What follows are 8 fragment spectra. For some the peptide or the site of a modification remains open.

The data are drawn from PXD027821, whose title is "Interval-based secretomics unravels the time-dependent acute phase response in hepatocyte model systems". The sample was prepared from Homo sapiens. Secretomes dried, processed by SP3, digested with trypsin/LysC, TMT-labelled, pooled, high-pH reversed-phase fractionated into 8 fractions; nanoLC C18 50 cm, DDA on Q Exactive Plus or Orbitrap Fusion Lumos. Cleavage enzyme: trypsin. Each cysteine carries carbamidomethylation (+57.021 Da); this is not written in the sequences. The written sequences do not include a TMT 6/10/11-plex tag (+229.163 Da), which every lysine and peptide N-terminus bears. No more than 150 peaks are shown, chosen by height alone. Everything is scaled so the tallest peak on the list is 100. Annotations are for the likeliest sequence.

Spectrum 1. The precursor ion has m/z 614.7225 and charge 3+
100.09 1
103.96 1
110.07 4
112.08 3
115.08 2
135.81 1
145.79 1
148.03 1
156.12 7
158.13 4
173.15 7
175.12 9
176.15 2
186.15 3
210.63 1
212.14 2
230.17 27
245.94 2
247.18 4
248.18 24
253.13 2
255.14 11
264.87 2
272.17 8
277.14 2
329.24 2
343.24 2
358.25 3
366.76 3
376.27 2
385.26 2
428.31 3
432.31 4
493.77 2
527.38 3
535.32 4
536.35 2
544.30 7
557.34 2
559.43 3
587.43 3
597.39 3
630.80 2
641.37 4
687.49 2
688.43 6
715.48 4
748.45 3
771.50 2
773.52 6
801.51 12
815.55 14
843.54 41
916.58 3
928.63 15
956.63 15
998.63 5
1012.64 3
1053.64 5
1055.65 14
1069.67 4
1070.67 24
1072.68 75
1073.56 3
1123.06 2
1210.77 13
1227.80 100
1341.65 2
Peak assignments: no ion series assigned
Match: no peptide assigned

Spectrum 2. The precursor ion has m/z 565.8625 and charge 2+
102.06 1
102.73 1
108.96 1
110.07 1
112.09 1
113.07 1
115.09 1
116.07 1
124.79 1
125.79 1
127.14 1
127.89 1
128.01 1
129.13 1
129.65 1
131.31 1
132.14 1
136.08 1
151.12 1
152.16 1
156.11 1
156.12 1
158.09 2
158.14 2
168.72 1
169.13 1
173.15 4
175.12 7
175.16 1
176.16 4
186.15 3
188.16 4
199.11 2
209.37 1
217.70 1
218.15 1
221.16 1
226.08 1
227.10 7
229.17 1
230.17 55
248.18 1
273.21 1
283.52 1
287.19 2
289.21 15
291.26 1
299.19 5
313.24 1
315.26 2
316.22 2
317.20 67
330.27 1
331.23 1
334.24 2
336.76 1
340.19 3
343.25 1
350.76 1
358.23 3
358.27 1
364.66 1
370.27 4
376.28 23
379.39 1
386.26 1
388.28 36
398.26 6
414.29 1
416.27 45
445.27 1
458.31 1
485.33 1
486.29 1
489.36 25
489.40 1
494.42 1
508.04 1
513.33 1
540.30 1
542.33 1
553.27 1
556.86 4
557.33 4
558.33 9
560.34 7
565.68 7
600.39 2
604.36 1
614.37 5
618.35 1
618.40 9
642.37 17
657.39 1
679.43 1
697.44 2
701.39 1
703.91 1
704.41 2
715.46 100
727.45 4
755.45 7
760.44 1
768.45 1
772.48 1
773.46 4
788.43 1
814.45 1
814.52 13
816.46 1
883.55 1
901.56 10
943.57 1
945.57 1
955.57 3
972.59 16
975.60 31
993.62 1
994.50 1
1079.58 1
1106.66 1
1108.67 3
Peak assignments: no ion series assigned
Match: unassigned

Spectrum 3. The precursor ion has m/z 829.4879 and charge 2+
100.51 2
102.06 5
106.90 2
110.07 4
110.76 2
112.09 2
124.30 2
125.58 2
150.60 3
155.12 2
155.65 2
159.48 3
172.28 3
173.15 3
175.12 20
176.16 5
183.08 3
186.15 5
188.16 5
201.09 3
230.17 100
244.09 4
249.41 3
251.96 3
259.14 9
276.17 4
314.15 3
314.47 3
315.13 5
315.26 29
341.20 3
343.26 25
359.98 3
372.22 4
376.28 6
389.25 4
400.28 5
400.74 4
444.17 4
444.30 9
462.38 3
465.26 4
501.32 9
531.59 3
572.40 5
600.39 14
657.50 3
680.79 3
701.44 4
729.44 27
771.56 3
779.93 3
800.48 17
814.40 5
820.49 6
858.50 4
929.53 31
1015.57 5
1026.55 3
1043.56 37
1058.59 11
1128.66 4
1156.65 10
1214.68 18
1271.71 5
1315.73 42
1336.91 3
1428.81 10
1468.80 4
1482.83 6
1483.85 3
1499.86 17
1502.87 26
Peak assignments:
  175.12 y1 +R
  276.17 y2 +T
  1058.59 y9
  1214.68 y11 +VG
  1315.73 y12 +T
  343.26 b1 +L
  444.30 b2 +T
  600.39 b4 +VG
  1483.85 b12
  259.14 y2-NH3
  315.26 a1
  572.40 a4
  820.49 prec-H2O(2+)
  112.09 immonium R-NH3
  230.17 whole tag
Match: LTVGRRSSPAQTR (confidence 25%)

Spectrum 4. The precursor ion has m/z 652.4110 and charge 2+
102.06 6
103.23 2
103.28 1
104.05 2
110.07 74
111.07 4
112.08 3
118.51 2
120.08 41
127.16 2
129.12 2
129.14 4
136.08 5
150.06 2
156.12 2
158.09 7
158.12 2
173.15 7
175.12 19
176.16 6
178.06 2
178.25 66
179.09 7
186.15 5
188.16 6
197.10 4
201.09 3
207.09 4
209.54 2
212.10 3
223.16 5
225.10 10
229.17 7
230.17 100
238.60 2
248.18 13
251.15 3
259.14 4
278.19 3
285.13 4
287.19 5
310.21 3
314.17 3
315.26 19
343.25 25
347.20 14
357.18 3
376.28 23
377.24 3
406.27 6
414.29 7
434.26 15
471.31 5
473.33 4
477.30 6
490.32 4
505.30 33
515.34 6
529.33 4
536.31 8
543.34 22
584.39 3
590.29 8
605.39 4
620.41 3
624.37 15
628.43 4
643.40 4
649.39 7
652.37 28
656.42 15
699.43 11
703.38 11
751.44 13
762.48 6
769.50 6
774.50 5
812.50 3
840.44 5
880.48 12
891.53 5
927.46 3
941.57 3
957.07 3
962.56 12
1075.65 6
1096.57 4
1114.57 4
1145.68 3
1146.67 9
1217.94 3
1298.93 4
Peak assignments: no ion series assigned
Match: no reliable match

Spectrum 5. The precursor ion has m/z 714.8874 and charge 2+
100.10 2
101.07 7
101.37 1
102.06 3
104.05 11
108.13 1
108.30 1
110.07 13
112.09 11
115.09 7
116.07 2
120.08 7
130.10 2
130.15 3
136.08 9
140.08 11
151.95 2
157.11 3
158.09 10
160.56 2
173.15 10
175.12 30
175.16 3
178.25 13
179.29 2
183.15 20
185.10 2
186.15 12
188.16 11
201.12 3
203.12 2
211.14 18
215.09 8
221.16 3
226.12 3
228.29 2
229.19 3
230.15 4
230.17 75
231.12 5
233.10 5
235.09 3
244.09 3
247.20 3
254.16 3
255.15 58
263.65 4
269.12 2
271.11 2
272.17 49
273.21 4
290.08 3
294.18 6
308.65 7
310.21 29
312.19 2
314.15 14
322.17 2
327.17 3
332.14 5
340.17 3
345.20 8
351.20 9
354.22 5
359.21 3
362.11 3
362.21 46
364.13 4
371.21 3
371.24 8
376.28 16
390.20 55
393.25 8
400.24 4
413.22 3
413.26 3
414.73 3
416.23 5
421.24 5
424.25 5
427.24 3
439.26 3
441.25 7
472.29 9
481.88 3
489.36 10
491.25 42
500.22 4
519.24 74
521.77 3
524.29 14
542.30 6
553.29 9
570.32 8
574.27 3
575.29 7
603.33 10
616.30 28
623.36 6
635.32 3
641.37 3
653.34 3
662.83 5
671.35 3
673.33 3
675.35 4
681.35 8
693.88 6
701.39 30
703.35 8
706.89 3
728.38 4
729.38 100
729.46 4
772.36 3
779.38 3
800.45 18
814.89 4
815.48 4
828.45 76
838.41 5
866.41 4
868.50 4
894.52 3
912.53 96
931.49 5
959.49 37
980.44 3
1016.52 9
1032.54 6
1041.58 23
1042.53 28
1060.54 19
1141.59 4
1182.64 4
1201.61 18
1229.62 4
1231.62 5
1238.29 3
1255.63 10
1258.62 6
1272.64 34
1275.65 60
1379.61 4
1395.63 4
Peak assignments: no ion series assigned
Match: unassigned

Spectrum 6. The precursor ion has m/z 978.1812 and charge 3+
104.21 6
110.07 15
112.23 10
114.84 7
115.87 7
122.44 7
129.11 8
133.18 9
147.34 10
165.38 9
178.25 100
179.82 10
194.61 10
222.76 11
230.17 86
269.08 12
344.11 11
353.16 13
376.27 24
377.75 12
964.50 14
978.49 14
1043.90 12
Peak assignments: no ion series assigned
Match: no reliable match

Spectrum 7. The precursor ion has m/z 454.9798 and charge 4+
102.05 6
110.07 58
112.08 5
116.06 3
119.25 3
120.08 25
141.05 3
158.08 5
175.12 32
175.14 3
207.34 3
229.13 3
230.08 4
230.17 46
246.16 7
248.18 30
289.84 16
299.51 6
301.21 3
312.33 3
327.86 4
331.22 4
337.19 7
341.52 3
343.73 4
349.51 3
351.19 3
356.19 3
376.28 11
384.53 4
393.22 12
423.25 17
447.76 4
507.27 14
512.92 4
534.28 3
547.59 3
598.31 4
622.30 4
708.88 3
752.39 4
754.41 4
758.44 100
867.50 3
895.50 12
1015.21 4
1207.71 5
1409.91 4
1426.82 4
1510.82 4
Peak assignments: no ion series assigned
Match: no confident match

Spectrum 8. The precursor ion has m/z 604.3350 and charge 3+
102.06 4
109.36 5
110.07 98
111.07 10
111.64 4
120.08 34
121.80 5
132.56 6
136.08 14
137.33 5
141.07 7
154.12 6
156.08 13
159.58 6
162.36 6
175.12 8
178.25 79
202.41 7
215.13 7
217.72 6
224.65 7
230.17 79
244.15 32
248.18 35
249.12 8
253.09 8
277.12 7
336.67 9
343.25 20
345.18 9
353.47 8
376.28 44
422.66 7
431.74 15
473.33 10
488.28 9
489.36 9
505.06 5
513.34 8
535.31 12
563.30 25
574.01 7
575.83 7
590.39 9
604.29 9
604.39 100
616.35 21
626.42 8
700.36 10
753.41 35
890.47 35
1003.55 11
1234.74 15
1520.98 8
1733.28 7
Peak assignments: no ion series assigned
Match: unassigned